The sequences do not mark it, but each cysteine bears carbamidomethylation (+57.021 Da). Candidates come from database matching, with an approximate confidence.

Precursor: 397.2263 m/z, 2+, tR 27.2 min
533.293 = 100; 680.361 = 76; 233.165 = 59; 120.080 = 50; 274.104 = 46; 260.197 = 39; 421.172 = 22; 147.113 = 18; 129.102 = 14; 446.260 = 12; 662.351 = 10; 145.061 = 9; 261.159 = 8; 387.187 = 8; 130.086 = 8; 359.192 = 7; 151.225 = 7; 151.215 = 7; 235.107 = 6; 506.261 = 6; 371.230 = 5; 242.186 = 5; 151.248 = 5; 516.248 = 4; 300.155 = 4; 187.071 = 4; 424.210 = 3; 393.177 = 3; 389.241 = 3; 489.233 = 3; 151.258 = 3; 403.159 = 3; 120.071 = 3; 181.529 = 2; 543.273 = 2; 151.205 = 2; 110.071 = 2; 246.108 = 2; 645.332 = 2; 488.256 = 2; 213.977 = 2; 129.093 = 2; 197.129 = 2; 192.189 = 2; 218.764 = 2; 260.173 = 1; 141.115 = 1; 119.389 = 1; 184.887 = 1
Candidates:
1. IFSGEIK, probability 0.99
Elemental formula: C37H60N8O11; Monoisotopic mass: 792.4382 Da; Precursor mass error: -0.1 ppm; Share of listed intensity explained: 87%; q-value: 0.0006; Precursor neutral mass: 792.438 Da; Residues whose order the peaks leave open: none
Fragment annotation: {"120.08": "imm F", "129.10": "y1-H2O", "130.09": "y1-NH3", "145.06": "internal-SG", "147.11": "y1", "187.07": "internal-GE", "233.17": "a2", "235.11": "internal-FS", "242.19": "y2-H2O", "260.20": "y2", "261.16": "b2", "274.10": "internal-SGE", "300.16": "internal-GEI", "371.23": "y3-H2O", "387.19": "internal-SGEI", "389.24": "y3", "421.17": "internal-FSGE", "446.26": "y4", "516.25": "b5-H2O", "533.29": "y5", "662.35": "y6-H2O", "680.36": "y6"}

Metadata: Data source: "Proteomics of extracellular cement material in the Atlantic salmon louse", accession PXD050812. The analysed material came from Lepeophtheirus salmonis. Recorded for this sample: material: cement (egg string material); time: adult female; extract: SDS-PAGE gel band at 100 kDa. Proteins were proteolysed with trypsin. Precursors were fragmented using HCD; instrument: Orbitrap Eclipse.